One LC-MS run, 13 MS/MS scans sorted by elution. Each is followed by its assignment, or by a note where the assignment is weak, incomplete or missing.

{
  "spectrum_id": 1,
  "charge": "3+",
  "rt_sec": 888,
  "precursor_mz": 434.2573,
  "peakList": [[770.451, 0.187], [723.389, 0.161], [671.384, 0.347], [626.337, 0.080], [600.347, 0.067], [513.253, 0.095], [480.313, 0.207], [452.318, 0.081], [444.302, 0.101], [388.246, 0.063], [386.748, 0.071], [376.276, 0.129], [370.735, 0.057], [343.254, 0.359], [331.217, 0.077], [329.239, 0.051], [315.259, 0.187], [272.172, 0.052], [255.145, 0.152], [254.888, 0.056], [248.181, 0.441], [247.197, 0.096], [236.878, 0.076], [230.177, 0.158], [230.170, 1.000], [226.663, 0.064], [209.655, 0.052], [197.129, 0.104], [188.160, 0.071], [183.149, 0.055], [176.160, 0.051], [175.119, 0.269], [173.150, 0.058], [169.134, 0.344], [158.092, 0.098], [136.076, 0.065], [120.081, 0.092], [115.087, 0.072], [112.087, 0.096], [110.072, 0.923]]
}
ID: [+229.1629]-LHPPLNHSR picked at isotope +1 (firm, 99%)
Mods: a TMT 6/10/11-plex tag on the N-terminus | Intensity explained: 53% | Protein match: Insulin receptor substrate 1 (IRS1, P35568) | Taxon: Homo sapiens
What each peak is: 110.072 -> immonium H | 112.087 -> immonium R-17 | 158.092 -> y1-17 | 175.119 -> y1 | 230.170 -> whole tag | 315.259 -> a1 | 343.254 -> b1 | 452.318 -> a2 | 480.313 -> b2 | 513.253 -> y4 | 626.337 -> y5 | 723.389 -> y6

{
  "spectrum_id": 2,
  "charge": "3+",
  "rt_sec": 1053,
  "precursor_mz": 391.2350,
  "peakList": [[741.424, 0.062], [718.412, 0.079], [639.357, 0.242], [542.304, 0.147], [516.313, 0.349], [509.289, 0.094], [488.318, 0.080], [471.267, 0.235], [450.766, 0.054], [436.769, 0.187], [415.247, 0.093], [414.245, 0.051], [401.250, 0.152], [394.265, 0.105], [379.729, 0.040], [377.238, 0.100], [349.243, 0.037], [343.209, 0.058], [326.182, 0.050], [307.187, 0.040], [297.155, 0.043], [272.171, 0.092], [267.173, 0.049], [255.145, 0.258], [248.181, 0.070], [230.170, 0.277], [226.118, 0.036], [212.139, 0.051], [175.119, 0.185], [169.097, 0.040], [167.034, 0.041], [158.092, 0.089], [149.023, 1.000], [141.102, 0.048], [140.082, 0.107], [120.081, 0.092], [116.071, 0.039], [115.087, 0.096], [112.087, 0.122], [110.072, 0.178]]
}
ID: [+229.1629]-FRPAGAAPR (firm, 99%)
Mods: a TMT 6/10/11-plex tag on the N-terminus | Intensity explained: 56%
What each peak is: 112.087 -> immonium R-17 | 120.081 -> immonium F | 141.102 -> int(PA-28) | 158.092 -> y1-17 | 169.097 -> int(PA) | 175.119 -> y1 | 226.118 -> int(PAG) | 230.170 -> whole tag | 255.145 -> y2-17 | 267.173 -> b2^2 | 272.171 -> y2 | 297.155 -> int(PAGA) | 307.187 -> b3-17^2 | 326.182 -> y3-17 | 343.209 -> y3 | 349.243 -> a1 | 377.238 -> b1 | 379.729 -> b5^2 | 414.245 -> y4 | 415.247 -> b6^2 | 450.766 -> b7^2 | 471.267 -> y5 | 516.313 -> b2-17 | 542.304 -> y6 | 639.357 -> y7 | 741.424 -> b5-17

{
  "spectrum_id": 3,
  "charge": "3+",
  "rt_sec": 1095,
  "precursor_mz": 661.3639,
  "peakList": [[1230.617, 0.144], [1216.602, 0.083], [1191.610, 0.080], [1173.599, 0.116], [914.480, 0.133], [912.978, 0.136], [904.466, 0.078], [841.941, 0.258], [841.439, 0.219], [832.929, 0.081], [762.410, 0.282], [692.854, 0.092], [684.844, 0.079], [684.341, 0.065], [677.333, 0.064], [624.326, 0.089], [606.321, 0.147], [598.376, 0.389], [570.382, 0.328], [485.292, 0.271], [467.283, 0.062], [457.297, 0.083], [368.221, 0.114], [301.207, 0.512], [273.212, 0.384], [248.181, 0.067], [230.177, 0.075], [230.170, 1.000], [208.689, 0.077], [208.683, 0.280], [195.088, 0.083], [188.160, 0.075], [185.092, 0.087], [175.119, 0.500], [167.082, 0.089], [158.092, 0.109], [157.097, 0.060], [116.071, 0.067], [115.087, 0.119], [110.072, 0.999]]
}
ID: [+229.1629]-APSIHGGSGGR[+14.0157]GVSVSSAR (speculative, 35%)
What each peak is: 110.072 -> immonium H | 157.097 -> int(GV) | 158.092 -> y1-17 | 167.082 -> int(PS-18) | 175.119 -> y1 | 185.092 -> int(PS) | 195.088 -> int(HG) | 230.170 -> whole tag | 273.212 -> a1 | 301.207 -> b1 | 368.221 -> b5^2 | 457.297 -> a3 | 467.283 -> b3-18 | 485.292 -> b3 | 570.382 -> a4 | 598.376 -> b4 | 606.321 -> y6 | 624.326 -> y14^2 | 684.341 -> y15-17^2 | 684.844 -> y15-17^2+i | 692.854 -> y15^2 | 762.410 -> y8 | 832.929 -> y18-17^2 | 841.439 -> y18^2 | 841.941 -> y18^2+i | 1173.599 -> y13-17 | 1230.617 -> y14-17

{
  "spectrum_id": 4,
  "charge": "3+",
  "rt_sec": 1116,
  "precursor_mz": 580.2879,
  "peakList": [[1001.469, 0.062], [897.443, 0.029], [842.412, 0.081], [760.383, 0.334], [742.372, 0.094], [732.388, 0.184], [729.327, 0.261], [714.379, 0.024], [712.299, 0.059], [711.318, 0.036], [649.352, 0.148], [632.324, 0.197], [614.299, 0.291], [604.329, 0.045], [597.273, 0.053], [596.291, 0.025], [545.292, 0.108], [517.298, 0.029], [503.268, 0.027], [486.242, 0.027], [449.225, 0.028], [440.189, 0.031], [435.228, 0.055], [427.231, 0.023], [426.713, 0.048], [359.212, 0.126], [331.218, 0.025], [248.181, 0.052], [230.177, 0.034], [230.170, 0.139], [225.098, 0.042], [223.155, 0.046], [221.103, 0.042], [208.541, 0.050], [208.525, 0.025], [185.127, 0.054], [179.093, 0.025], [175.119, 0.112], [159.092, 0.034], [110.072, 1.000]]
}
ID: [+229.1629]-EWSQHIN[+0.9840]GASHSR (firm, 99%)
Mods: a TMT 6/10/11-plex tag on the N-terminus and deamidation on N7 | Intensity explained: 82% | Protein match: Matrin-3 (MATR3, P43243) | Taxon: Homo sapiens
What each peak is: 110.072 -> immonium H | 159.092 -> immonium W | 175.119 -> y1 | 225.098 -> int(SH) | 230.170 -> whole tag | 331.218 -> a1 | 359.212 -> b1 | 449.225 -> b5^2 | 486.242 -> y4 | 517.298 -> a2 | 545.292 -> b2 | 596.291 -> y6-18 | 597.273 -> y6-17 | 604.329 -> a3 | 614.299 -> y6 | 632.324 -> b3 | 711.318 -> y7-18 | 712.299 -> y7-17 | 729.327 -> y7 | 732.388 -> a4 | 742.372 -> b4-18 | 760.383 -> b4 | 842.412 -> y8 | 897.443 -> b5

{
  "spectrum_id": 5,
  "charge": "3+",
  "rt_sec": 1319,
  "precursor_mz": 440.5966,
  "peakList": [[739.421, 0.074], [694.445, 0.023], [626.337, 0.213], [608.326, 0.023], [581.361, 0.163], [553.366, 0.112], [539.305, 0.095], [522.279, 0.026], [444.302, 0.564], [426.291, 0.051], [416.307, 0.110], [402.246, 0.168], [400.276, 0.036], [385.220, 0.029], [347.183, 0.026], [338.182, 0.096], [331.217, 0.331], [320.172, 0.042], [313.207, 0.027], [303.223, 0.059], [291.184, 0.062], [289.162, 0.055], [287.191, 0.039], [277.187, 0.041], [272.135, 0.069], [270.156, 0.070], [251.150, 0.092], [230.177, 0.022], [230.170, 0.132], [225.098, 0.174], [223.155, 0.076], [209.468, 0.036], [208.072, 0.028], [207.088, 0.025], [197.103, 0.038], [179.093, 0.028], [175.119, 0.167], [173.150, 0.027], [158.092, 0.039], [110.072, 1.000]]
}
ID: [+229.1629]-TLHLSHLNR (firm, 99%)
Mods: a TMT 6/10/11-plex tag on the N-terminus | Intensity explained: 93% | Protein match: Cell cycle and apoptosis regulator protein 2 (CCAR2, Q8N163) | Taxon: Homo sapiens
What each peak is: 110.072 -> immonium H | 158.092 -> y1-17 | 175.119 -> y1 | 197.103 -> int(SH-28) | 207.088 -> int(SH-18) | 223.155 -> int(LH-28) | 225.098 -> int(SH) | 230.170 -> whole tag | 251.150 -> int(LH) | 270.156 -> y4^2 | 272.135 -> y2-17 | 289.162 -> y2 | 291.184 -> b3^2 | 303.223 -> a1 | 320.172 -> int(HLS-18) | 331.217 -> b1 | 338.182 -> int(HLS) | 385.220 -> y3-17 | 402.246 -> y3 | 416.307 -> a2 | 426.291 -> b2-18 | 444.302 -> b2 | 522.279 -> y4-17 | 539.305 -> y4 | 553.366 -> a3 | 581.361 -> b3 | 608.326 -> y5-18 | 626.337 -> y5 | 694.445 -> b4 | 739.421 -> y6

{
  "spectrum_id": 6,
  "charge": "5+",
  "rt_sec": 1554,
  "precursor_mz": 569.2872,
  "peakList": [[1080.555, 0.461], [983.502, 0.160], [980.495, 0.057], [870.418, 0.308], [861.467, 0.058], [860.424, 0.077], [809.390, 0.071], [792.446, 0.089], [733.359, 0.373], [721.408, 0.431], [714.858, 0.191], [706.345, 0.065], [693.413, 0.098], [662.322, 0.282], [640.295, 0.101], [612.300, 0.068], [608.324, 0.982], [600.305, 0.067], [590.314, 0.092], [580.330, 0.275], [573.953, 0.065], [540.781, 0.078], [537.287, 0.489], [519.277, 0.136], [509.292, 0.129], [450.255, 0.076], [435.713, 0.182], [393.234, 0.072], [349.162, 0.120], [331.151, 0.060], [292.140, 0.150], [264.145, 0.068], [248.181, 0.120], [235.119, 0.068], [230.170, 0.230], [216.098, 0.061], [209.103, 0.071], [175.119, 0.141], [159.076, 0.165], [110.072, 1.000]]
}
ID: [+229.1629]-YGSALASAGDPGHPNHPLHASQNSAR picked at isotope +1 (firm, 99%)
Mods: a TMT 6/10/11-plex tag on the N-terminus | Intensity explained: 95% | Protein match: E3 ubiquitin-protein ligase UBR5 (UBR5, O95071) | Taxon: Homo sapiens
What each peak is: 110.072 -> immonium H | 159.076 -> int(SA) | 175.119 -> y1 | 209.103 -> int(HA) | 216.098 -> int(SQ) | 230.170 -> whole tag | 235.119 -> int(HP) | 292.140 -> int(PGH) | 349.162 -> int(HPN) | 393.234 -> b1 | 435.713 -> y8^2 | 450.255 -> b2 | 509.292 -> a3 | 519.277 -> b3-18 | 537.287 -> b3 | 540.781 -> y10^2 | 573.953 -> y16^3 | 580.330 -> a4 | 590.314 -> b4-18 | 600.305 -> y11-18^2 | 608.324 -> b4 | 612.300 -> y17^3 | 640.295 -> int(PGHPNH) | 662.322 -> y6 | 693.413 -> a5 | 706.345 -> y13-17^2 | 714.858 -> y13^2 | 721.408 -> b5 | 733.359 -> y7 | 792.446 -> b6 | 860.424 -> y16^2 | 861.467 -> b7-18 | 870.418 -> y8 | 983.502 -> y9 | 1080.555 -> y10

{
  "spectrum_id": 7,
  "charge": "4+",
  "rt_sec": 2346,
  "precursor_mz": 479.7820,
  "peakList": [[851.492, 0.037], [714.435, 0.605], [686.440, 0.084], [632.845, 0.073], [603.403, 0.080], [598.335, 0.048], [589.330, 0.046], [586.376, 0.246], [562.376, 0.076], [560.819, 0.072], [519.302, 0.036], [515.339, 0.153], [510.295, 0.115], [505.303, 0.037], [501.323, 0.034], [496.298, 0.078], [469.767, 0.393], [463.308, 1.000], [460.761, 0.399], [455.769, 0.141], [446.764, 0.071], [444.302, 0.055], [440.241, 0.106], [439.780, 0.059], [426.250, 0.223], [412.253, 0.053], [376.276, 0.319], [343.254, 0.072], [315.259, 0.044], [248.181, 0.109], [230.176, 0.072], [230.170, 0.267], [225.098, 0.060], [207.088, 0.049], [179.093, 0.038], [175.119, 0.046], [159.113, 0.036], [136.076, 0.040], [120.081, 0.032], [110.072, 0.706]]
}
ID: [+229.1629]-ITAAQHSVTGSAVSK[+229.1629] picked at isotope +1 (firm, 99%)
Mods: a TMT 6/10/11-plex tag on the N-terminus and a TMT 6/10/11-plex tag on K15 | Intensity explained: 83% | Protein match: Phosphatidylinositol-binding clathrin assembly protein (PICALM, Q13492) | Taxon: Homo sapiens
What each peak is: 110.072 -> immonium H | 207.088 -> int(HS-18) | 225.098 -> int(HS) | 230.170 -> whole tag | 315.259 -> a1 | 343.254 -> b1 | 376.276 -> y1 | 426.250 -> b6^2 | 444.302 -> b2 | 460.761 -> b7-18^2 | 463.308 -> y2 | 469.767 -> b7^2 | 510.295 -> b8-18^2 | 515.339 -> b3 | 519.302 -> b8^2 | 560.819 -> b9-18^2 | 562.376 -> y3 | 586.376 -> b4 | 589.330 -> b10-18^2 | 598.335 -> b10^2 | 632.845 -> b11-18^2 | 686.440 -> a5 | 714.435 -> b5 | 851.492 -> b6

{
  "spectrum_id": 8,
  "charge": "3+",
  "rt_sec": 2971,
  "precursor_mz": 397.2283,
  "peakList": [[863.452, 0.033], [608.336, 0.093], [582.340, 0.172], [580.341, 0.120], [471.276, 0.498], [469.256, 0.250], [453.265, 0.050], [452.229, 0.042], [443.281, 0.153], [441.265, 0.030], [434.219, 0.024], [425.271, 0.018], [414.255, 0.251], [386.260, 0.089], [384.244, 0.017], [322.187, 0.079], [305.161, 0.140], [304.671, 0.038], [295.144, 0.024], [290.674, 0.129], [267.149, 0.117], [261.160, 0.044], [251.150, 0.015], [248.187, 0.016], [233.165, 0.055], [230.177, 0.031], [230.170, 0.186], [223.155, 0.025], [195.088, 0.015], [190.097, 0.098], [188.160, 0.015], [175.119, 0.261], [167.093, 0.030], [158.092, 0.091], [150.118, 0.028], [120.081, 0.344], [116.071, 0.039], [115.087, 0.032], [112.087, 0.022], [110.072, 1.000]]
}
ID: [+229.1629]-PSGHLFFR (firm, 99%)
Mods: a TMT 6/10/11-plex tag on the N-terminus | Intensity explained: 90% | Protein match: BRO1 domain-containing protein BROX (BROX, Q5VW32) | Taxon: Homo sapiens
What each peak is: 110.072 -> immonium H | 112.087 -> immonium R-17 | 120.081 -> immonium F | 158.092 -> y1-17 | 167.093 -> int(GH-28) | 175.119 -> y1 | 195.088 -> int(GH) | 223.155 -> int(HL-28) | 230.170 -> whole tag | 233.165 -> int(LF-28) | 251.150 -> int(HL) | 261.160 -> int(LF) | 267.149 -> int(FF-28) | 295.144 -> int(FF) | 304.671 -> b4^2 | 305.161 -> y2-17 | 322.187 -> y2 | 386.260 -> a2 | 414.255 -> b2 | 443.281 -> a3 | 452.229 -> y3-17 | 453.265 -> b3-18 | 469.256 -> y3 | 471.276 -> b3 | 580.341 -> a4 | 582.340 -> y4 | 608.336 -> b4 | 863.452 -> y7

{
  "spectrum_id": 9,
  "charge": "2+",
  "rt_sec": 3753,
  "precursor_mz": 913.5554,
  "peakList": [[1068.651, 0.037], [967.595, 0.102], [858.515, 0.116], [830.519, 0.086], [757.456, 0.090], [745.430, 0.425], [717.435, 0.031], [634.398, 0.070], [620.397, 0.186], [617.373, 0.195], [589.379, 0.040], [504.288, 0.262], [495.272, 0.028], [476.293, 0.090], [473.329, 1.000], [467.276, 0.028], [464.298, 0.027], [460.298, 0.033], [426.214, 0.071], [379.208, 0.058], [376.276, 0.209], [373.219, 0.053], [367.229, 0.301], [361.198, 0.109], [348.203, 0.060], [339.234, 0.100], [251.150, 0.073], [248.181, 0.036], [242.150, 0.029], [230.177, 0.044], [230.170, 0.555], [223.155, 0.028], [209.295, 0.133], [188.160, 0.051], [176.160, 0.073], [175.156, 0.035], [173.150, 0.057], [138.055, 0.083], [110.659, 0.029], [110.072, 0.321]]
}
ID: [+229.1629]-HHLQIPIHFPK[+229.1629] picked at isotope +1 (firm, 99%)
Mods: a TMT 6/10/11-plex tag on the N-terminus and a TMT 6/10/11-plex tag on K11 | Intensity explained: 83% | Protein match: Glutathione S-transferase kappa 1 (GSTK1, Q9Y2Q3) | Taxon: Homo sapiens
What each peak is: 110.072 -> immonium H | 223.155 -> int(HL-28) | 230.170 -> whole tag | 242.150 -> int(LQ) | 251.150 -> int(HL) | 339.234 -> a1 | 348.203 -> int(PIH) | 367.229 -> b1 | 376.276 -> y1 | 379.208 -> int(HLQ) | 473.329 -> y2 | 476.293 -> a2 | 495.272 -> int(PIHF) | 504.288 -> b2 | 589.379 -> a3 | 617.373 -> b3 | 620.397 -> y3 | 717.435 -> a4 | 745.430 -> b4 | 757.456 -> y4 | 830.519 -> a5 | 858.515 -> b5 | 967.595 -> y6 | 1068.651 -> b7

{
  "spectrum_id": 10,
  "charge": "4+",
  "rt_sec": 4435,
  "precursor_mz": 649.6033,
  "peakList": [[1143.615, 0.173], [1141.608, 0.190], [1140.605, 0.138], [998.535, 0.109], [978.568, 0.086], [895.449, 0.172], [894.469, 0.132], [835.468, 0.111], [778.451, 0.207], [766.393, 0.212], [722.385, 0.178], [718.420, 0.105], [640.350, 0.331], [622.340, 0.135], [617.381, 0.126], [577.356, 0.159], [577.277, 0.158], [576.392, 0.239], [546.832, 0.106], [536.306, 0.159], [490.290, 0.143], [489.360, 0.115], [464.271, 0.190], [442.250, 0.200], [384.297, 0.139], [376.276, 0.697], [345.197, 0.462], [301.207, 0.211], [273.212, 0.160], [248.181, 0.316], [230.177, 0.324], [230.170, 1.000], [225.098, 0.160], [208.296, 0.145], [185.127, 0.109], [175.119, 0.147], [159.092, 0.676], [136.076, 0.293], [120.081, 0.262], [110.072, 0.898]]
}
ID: [+229.1629]-DPPTWSVLAGHSHTVSDSIK[+229.1629] picked at isotope +3 (good, 90%)
Mods: a TMT 6/10/11-plex tag on the N-terminus and a TMT 6/10/11-plex tag on K20 | Intensity explained: 56% | Protein match: Talin-2 (TLN2, Q9Y4G6) | Taxon: Homo sapiens
What each peak is: 110.072 -> immonium H | 159.092 -> immonium W | 185.127 -> int(LA) | 225.098 -> int(HS) | 230.170 -> whole tag | 345.197 -> b1 | 376.276 -> y1 | 442.250 -> b2 | 489.360 -> y2 | 576.392 -> y3 | 622.340 -> b4-18 | 640.350 -> b4 | 778.451 -> y5 | 895.449 -> b6-18 | 978.568 -> y7

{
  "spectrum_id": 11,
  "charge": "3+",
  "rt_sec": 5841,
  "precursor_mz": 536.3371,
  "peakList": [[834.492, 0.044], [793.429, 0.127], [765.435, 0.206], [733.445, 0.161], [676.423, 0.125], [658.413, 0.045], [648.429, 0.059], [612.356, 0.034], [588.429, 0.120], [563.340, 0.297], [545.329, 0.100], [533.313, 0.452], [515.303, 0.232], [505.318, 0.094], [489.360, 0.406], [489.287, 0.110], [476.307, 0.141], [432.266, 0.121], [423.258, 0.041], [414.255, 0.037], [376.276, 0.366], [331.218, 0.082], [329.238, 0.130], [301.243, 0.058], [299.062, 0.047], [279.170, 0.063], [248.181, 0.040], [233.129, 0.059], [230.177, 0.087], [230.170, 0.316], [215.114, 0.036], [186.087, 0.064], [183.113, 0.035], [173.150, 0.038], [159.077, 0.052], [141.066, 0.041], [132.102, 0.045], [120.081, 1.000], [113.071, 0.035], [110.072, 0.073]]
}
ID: [+229.1629]-VFSLGTGQVIK[+229.1629] (firm, 99%)
Mods: a TMT 6/10/11-plex tag on the N-terminus and a TMT 6/10/11-plex tag on K11 | Intensity explained: 63% | Protein match: Peptidyl-prolyl cis-trans isomerase FKBP2 (FKBP2, P26885) | Taxon: Homo sapiens
What each peak is: 120.081 -> immonium F | 141.066 -> int(GT-18) | 159.077 -> int(GT) | 186.087 -> int(GQ) | 230.170 -> whole tag | 301.243 -> a1 | 329.238 -> b1 | 376.276 -> y1 | 476.307 -> b2 | 489.360 -> y2 | 545.329 -> b3-18 | 563.340 -> b3 | 588.429 -> y3 | 648.429 -> a4 | 658.413 -> b4-18 | 676.423 -> b4 | 733.445 -> b5 | 834.492 -> b6

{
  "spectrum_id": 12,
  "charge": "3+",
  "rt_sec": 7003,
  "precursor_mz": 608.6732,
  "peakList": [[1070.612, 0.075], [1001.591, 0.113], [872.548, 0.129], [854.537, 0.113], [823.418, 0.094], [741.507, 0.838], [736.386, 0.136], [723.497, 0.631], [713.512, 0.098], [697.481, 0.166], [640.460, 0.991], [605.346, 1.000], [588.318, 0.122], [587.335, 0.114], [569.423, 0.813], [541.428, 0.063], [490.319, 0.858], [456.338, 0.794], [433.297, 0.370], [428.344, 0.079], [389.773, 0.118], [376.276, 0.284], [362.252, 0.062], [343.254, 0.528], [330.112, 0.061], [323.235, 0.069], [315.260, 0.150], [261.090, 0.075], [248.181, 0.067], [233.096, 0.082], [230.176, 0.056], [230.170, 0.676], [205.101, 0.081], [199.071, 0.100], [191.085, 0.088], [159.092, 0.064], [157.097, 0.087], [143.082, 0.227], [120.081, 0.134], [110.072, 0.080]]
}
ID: [+229.1629]-LLLATMESMN[+0.9840]GGK[+229.1629] (firm, 99%)
Mods: a TMT 6/10/11-plex tag on the N-terminus, deamidation on N10 and a TMT 6/10/11-plex tag on K13 | Intensity explained: 87% | Protein match: Aldehyde dehydrogenase 1A1 (ALDH1A1, P00352) | Taxon: Homo sapiens
What each peak is: 205.101 -> int(TM-28) | 230.170 -> whole tag | 233.096 -> int(TM) | 261.090 -> int(ME) | 315.260 -> a1 | 343.254 -> b1 | 376.276 -> y1 | 428.344 -> a2 | 433.297 -> y2 | 456.338 -> b2 | 490.319 -> y3 | 541.428 -> a3 | 569.423 -> b3 | 587.335 -> y4-18 | 588.318 -> y4-17 | 605.346 -> y4 | 640.460 -> b4 | 713.512 -> a5 | 723.497 -> b5-18 | 736.386 -> y5 | 741.507 -> b5 | 823.418 -> y6 | 854.537 -> b6-18 | 872.548 -> b6 | 1001.591 -> b7 | 1070.612 -> b8-18

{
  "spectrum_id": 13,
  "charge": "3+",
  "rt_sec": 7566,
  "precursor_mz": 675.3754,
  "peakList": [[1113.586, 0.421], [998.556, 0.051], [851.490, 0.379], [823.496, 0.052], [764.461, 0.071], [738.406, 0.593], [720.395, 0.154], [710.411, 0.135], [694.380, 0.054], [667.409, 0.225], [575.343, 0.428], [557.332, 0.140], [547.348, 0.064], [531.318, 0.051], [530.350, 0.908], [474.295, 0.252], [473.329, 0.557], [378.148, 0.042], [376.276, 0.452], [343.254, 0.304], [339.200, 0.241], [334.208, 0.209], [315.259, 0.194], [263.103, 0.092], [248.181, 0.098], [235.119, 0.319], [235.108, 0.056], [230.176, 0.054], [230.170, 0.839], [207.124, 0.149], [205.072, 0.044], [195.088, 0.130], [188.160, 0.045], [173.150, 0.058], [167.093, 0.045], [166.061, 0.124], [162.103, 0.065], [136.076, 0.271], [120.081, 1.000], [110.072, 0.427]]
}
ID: [+229.1629]-IMTYLFDFPHGPK[+229.1629] (firm, 99%)
Mods: a TMT 6/10/11-plex tag on the N-terminus and a TMT 6/10/11-plex tag on K13 | Intensity explained: 91% | Protein match: Cytosolic purine 5'-nucleotidase (NT5C2, P49902) | Taxon: Homo sapiens
What each peak is: 110.072 -> immonium H | 120.081 -> immonium F | 136.076 -> immonium Y | 167.093 -> int(HG-28) | 195.088 -> int(HG) | 207.124 -> int(PH-28) | 230.170 -> whole tag | 235.108 -> int(FD-28) | 235.119 -> int(PH) | 263.103 -> int(FD) | 315.259 -> a1 | 334.208 -> y4^2 | 343.254 -> b1 | 376.276 -> y1 | 473.329 -> y2 | 474.295 -> b2 | 530.350 -> y3 | 547.348 -> a3 | 557.332 -> b3-18 | 575.343 -> b3 | 667.409 -> y4 | 710.411 -> a4 | 720.395 -> b4-18 | 738.406 -> b4 | 764.461 -> y5 | 823.496 -> a5 | 851.490 -> b5 | 998.556 -> b6 | 1113.586 -> b7

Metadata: Sample source (organism): Homo sapiens. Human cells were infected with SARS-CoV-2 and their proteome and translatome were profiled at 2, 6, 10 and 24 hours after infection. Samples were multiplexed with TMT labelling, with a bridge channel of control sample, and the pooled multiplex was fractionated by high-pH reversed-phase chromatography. Sample conditions: run type: fraction series; material: cells; fraction: 8. Protease used: trypsin. Data were collected with HCD fragmentation on Q Exactive HF.